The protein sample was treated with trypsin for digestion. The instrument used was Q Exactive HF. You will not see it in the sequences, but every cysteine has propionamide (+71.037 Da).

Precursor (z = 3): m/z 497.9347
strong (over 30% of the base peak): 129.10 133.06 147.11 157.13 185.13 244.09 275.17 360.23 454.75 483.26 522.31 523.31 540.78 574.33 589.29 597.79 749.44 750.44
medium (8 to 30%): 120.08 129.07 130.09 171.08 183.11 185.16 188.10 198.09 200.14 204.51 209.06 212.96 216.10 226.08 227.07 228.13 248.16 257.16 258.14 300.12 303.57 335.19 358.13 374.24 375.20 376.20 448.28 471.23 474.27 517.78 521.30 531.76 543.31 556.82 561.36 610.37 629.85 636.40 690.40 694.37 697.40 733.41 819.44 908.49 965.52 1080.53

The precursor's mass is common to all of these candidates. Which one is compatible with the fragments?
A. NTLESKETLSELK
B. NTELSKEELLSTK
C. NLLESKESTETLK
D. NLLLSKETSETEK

The answer is B, NTELSKEELLSTK.

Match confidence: confident
Peak labels: 147.11 (y1), 248.16 (y2), 335.19 (y3), 448.28 (y4), 561.36 (y5), 690.40 (y6), 819.44 (y7), 474.27 (y8²⁺), 517.78 (y9²⁺), 574.33 (y10²⁺), 216.10 (b2), 129.10 (y1-H2O), 130.09 (y1-NH3), 629.85 (y11-H2O²⁺), 198.09 (b2-H2O), 188.10 (a2)